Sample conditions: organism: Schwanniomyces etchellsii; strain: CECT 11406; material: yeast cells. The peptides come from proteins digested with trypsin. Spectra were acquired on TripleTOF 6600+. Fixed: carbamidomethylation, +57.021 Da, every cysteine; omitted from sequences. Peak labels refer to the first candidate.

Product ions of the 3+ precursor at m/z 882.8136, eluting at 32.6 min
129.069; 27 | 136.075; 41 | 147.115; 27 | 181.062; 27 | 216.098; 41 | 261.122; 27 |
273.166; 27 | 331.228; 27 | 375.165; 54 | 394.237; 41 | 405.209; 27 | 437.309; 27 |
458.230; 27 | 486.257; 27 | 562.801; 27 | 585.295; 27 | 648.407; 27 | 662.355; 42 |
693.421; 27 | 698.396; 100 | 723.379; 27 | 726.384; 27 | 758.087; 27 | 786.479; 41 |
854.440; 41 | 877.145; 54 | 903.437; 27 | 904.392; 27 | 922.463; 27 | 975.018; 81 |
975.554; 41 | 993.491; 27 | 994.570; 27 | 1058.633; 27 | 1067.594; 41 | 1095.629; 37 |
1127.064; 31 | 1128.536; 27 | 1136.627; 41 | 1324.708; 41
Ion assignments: y1 at 147.115 | y3 at 331.228 | y8 at 786.479 | y10 at 994.570 | y11 at 1095.629 | y13(2+) at 662.355 | y15(2+) at 726.384 | y19(2+) at 854.440 | y21(2+) at 975.018 | y24(2+) at 1136.627 | y24(3+) at 758.087 | b2 at 261.122 | b3 at 375.165 | b5 at 585.295 | b6 at 698.396 | b10 at 1067.594 | b19-NH3(2+) at 922.463 | prec-NH3(3+) at 877.145 | int(PLII) at 437.309 | int(PNPLII) at 648.407 | imm(Y) at 136.075
Likeliest peptide: YPNPLIIQGAGAGAEVTAHGVLADALK
Estimated confidence: 99%
Mass error: +0.5 ppm
Cleavages seen: 13 of 26
Neutral mass: 2645.419 Da
Order not fixed by the main ion series: Y1-P2, P4-L5, I7-Q8, G9-A10, G11-A12, G13-A14, E15-V16, A18-H19, G20-D24, A25-L26